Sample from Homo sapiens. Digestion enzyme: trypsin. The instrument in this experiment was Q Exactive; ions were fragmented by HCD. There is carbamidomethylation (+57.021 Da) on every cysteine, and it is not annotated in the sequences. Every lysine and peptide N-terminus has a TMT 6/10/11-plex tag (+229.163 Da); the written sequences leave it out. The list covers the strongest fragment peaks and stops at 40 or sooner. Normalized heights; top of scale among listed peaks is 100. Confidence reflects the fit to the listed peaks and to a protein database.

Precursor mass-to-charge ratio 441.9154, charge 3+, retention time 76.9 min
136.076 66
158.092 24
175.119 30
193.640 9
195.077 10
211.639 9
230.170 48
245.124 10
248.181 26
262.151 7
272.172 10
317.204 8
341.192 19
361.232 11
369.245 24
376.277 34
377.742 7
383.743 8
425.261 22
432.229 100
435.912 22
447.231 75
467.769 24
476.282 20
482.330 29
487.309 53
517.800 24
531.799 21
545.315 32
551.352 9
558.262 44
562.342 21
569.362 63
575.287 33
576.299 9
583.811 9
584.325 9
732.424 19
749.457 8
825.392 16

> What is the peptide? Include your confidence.
RLSYQGQSR
Posterior probability: 99%

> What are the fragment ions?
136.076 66 immonium Y
158.092 24 y1-NH3
175.119 30 y1
193.640 9 b1++
195.077 10 unknown
211.639 9 unknown
230.170 48 cleaved tag
245.124 10 y2-NH3
248.181 26 unknown
262.151 7 y2
272.172 10 unknown
317.204 8 unknown
341.192 19 unknown
361.232 11 unknown
369.245 24 unknown
376.277 34 unknown
377.742 7 unknown
383.743 8 unknown
425.261 22 unknown
432.229 100 unknown
435.912 22 precursor-H2O+++
447.231 75 y4
467.769 24 b6++
476.282 20 unknown
482.330 29 b2-NH3
487.309 53 unknown
517.800 24 unknown
531.799 21 b7++
545.315 32 unknown
551.352 9 unknown
558.262 44 y5-NH3
562.342 21 unknown
569.362 63 b3-NH3
575.287 33 y5
576.299 9 unknown
583.811 9 unknown
584.325 9 unknown
732.424 19 b4-NH3
749.457 8 b4
825.392 16 y7